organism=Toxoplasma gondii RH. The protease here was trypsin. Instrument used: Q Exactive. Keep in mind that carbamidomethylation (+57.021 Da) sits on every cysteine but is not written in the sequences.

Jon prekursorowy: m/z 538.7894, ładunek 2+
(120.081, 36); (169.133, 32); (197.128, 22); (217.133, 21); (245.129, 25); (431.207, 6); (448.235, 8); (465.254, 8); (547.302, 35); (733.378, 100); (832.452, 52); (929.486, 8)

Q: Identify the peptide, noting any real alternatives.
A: FPVWVLCR
Reliability: confident, 99%

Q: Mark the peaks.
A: 120.081 -> imm F, 169.133 -> internal PV-CO, 197.128 -> internal PV, 217.133 -> a2+, 245.129 -> b2+, 431.207 -> y3-NH3+, 448.235 -> y3+, 465.254 -> y7++, 547.302 -> y4+, 733.378 -> y5+, 832.452 -> y6+

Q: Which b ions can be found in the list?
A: b2.